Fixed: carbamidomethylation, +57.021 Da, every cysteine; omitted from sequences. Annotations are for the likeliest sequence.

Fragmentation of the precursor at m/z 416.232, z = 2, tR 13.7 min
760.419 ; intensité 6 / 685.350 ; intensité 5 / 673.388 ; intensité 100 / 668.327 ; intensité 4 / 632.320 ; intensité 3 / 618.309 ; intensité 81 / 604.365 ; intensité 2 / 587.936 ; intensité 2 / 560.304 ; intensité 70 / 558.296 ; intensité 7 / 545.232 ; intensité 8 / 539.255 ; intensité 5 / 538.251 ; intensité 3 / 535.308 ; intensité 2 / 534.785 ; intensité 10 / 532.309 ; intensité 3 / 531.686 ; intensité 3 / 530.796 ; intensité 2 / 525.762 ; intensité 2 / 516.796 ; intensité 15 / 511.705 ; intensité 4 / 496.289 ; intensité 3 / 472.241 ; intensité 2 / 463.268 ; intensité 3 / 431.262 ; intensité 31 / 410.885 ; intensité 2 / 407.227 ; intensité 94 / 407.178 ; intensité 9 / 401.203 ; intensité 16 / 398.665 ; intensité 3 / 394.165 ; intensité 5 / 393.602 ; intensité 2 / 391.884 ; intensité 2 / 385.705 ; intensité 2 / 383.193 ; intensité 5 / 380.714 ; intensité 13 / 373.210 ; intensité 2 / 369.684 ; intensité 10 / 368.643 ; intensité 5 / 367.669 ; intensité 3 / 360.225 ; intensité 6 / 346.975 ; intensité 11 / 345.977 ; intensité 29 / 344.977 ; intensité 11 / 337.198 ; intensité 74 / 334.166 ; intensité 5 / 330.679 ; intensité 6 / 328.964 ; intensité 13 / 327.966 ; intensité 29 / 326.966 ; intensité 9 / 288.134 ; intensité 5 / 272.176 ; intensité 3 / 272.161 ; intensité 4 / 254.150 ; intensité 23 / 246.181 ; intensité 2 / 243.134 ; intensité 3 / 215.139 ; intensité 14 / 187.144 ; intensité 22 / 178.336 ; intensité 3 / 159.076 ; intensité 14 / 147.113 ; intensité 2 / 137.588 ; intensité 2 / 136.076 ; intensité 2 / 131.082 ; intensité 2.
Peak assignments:
673.388	y_6
407.227	p-H2O²⁺
337.198	y_6²⁺
560.304	y_5
431.262	y_4
254.150	b_3-H2O
401.203	b_4
159.076	b_2
215.139	int(LE-CO)
380.714	y_7²⁺
360.225	y_3
760.419	y_7
685.350	b_7
383.193	b_4-H2O
272.161	b_3
668.327	b_7-NH3
243.134	int(LE)
373.210	a_4
472.241	b_5
131.082	a_2
147.113	y_1
246.181	y_2
Potential peptides:
* ASLEANVK | high, 99%
Theoretical neutral mass: 830.4498 Da | Share of listed intensity explained: 58% | Backbone bonds with an ion: 7 of 7 | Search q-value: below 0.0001

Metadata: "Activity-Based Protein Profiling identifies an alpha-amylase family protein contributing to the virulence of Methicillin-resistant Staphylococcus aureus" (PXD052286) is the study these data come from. Sample from Staphylococcus aureus. Digested with trypsin. Instrument: LTQ Orbitrap; fragmentation: CID.